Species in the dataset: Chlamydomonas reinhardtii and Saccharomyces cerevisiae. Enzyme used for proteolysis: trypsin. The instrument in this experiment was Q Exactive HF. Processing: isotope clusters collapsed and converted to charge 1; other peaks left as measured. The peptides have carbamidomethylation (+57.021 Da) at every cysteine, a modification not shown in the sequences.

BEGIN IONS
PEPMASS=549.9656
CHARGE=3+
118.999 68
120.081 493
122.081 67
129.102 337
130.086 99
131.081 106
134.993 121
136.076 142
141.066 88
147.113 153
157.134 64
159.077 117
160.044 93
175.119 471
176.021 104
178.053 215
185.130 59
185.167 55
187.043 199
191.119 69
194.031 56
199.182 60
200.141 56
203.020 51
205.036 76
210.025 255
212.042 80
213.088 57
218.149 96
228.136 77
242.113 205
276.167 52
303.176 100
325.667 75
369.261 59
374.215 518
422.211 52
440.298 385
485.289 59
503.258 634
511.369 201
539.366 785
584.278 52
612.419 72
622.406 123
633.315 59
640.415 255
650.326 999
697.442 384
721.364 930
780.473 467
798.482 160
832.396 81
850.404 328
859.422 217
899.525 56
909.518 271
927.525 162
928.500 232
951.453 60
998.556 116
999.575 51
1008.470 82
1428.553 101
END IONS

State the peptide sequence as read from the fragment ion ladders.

Converting the precursor at m/z 549.9656 (3+) to neutral mass gives 1646.875 Da.

Reading the y ions from the C-terminus, with water plus a proton (19.018) as the start:
y1 175.119: +156.101 = R
y2 303.176: +128.057 = Q
y3 374.215: +71.039 = A
y4 503.258: +129.043 = E
y5 650.326: +147.068 = F
y6 721.364: +71.038 = A
y7 850.404: +129.040 = E
y8 951.453: +101.049 = T
y9 1008.470: +57.017 = G
Final y -> MH+: 639.41 = an unread stretch

b series (read from the N-terminus; start 1.007, a proton):
b ion 369.261: +368.254 = an unread stretch
b ion 440.298: +71.037 = A
b ion 539.366: +99.068 = V
b ion 640.415: +101.049 = T
b ion 697.442: +57.027 = G
b ion 798.482: +101.040 = T
b ion 927.525: +129.043 = E
b ion 998.556: +71.031 = A

Partial sequence: {368.254}AVTGTEAFEAQR.

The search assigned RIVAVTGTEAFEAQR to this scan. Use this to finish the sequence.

The gap of 368.254 is RIV, calculated 368.254.
Calculated mass 1646.874 Da; observed 1646.875 Da.

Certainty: almost certain
Fragment ions: y1 (175.119); y2 (303.176); y3 (374.215); y4 (503.258); y5 (650.326); y5++ (325.667); y6 (721.364); y7 (850.404); y8 (951.453); y9 (1008.470); b3 (369.261); b4 (440.298); b5 (539.366); b6 (640.415); b7 (697.442); b8 (798.482); b9 (927.525); b10 (998.556); y7-H2O (832.396); b6-H2O (622.406); b8-H2O (780.473); b9-H2O (909.518); a5 (511.369); a6 (612.419); a9 (899.525); int(TG-CO) (131.081); int(TG-H2O) (141.066); int(TG) (159.077); imm. F (120.081)